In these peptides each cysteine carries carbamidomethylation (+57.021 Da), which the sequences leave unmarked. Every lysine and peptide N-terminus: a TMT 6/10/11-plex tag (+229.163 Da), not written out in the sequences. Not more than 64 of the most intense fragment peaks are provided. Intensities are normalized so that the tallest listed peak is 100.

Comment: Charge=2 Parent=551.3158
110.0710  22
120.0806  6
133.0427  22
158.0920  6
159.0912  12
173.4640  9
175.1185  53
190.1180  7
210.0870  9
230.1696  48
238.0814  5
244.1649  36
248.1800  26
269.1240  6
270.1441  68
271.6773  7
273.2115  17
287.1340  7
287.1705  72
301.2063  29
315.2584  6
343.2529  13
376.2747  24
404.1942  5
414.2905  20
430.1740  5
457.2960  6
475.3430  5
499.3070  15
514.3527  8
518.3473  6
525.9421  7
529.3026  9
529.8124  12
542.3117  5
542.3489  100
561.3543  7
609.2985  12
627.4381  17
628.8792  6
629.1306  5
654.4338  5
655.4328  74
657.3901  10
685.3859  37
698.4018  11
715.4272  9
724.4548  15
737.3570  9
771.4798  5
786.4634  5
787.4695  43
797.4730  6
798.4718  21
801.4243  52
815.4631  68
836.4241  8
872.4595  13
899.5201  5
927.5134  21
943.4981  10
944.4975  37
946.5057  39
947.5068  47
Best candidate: APTWLER [fairly high, 95%]
Elemental formula: C48[13C]4H81N12[15N]O13 | Calculated mass: 1100.6181 Da | Precursor error: -1.0 ppm | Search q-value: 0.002 | Protein: Protein transport protein SEC31 (CTHT_0002660, G0RZE3) | Position in protein: 365-371 | Organism: Chaetomium thermophilum | Measured neutral mass: 1100.617 Da | Order not fixed by the main ion series: P2-T3
Ions assigned:
110.0710  22 <unassigned>
120.0806  6 <unassigned>
133.0427  22 <unassigned>
158.0920  6 <y1-NH3>
159.0912  12 <Imm-W>
173.4640  9 <unassigned>
175.1185  53 <y1>
190.1180  7 <unassigned>
210.0870  9 <unassigned>
230.1696  48 <intact tag>
238.0814  5 <unassigned>
244.1649  36 <unassigned>
248.1800  26 <unassigned>
269.1240  6 <unassigned>
270.1441  68 <unassigned>
271.6773  7 <unassigned>
273.2115  17 <a1>
287.1340  7 <y2-NH3>
287.1705  72 <unassigned>
301.2063  29 <b1>
315.2584  6 <unassigned>
343.2529  13 <unassigned>
376.2747  24 <unassigned>
404.1942  5 <unassigned>
414.2905  20 <unassigned>
430.1740  5 <unassigned>
457.2960  6 <unassigned>
475.3430  5 <unassigned>
499.3070  15 <b3>
514.3527  8 <unassigned>
518.3473  6 <unassigned>
525.9421  7 <unassigned>
529.3026  9 <unassigned>
529.8124  12 <unassigned>
542.3117  5 <parent-H2O^2>
542.3489  100 <unassigned>
561.3543  7 <unassigned>
609.2985  12 <unassigned>
627.4381  17 <unassigned>
628.8792  6 <unassigned>
629.1306  5 <unassigned>
654.4338  5 <unassigned>
655.4328  74 <unassigned>
657.3901  10 <a4>
685.3859  37 <b4>
698.4018  11 <unassigned>
715.4272  9 <unassigned>
724.4548  15 <unassigned>
737.3570  9 <unassigned>
771.4798  5 <unassigned>
786.4634  5 <unassigned>
787.4695  43 <unassigned>
797.4730  6 <unassigned>
798.4718  21 <b5>
801.4243  52 <y6>
815.4631  68 <unassigned>
836.4241  8 <unassigned>
872.4595  13 <unassigned>
899.5201  5 <a6>
927.5134  21 <b6>
943.4981  10 <unassigned>
944.4975  37 <unassigned>
946.5057  39 <unassigned>
947.5068  47 <unassigned>

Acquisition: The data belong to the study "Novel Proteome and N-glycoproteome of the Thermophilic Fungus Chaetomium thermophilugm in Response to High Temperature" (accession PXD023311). The analysed material came from Thermochaetoides thermophila. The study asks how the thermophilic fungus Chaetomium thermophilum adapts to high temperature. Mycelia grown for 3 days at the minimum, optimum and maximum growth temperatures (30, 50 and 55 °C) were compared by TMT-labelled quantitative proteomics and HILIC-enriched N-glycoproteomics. Sample details: strain: CGMCC 3.17990; material: mycelium; medium: CCM medium; time: 3 days growth; temperature: 30, 50 and 55 °C mixed in one TMT set; fraction: 10. Digestion protease: trypsin. Fragment spectra were generated by HCD and measured on Q Exactive Plus.